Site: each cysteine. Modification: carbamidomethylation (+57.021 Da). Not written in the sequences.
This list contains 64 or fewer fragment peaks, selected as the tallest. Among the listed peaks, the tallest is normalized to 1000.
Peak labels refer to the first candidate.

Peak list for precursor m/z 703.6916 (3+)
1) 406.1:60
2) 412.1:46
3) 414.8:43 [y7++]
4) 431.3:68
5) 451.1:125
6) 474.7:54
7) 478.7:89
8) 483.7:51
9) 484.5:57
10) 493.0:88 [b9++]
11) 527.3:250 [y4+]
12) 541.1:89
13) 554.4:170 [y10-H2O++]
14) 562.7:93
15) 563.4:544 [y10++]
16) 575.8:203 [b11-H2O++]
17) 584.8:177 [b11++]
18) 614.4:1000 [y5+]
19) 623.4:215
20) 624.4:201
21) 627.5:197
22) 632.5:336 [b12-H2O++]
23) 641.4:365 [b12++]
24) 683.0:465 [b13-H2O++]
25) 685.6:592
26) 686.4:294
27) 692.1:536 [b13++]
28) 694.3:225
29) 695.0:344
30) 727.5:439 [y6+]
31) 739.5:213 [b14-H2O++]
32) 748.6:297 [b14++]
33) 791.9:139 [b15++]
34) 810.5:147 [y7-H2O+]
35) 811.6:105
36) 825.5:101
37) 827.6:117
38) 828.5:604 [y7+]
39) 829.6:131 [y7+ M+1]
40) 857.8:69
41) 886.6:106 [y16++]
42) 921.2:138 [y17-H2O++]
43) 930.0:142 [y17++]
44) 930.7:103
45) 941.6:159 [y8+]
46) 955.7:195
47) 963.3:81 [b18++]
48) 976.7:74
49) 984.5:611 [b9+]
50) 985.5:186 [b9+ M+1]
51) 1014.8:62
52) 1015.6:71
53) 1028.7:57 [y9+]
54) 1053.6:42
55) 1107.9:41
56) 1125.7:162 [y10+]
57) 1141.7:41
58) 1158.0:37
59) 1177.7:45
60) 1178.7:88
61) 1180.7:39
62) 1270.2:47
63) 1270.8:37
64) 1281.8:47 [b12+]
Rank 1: YSSGPNHQLPSITLSDNLR(+10.01)
Chance of being right: 99%
Monoisotopic mass: 2108.0526 Da
Matched intensity: 66%
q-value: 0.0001
From protein: tRNA uridine 5-carboxymethylaminomethyl modification enzyme MnmG (mnmG, A6QKK1)
Organism: Staphylococcus aureus
Order taken from the database: Y1-S2, G4-L9, D16-L18

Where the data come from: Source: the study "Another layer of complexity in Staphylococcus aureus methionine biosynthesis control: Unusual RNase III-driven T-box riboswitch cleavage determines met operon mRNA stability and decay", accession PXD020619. This sample is of Staphylococcus aureus subsp. aureus str. Newman origin. Sample details: strain: Newman; material: cells; medium: chemically defined medium without methionine; treatment: methionine addition after methionine deprivation; dose: 10 mM methionine. Peptides were generated by digestion with trypsin. Fragments were measured at unit resolution, so match them within 0.5 m/z.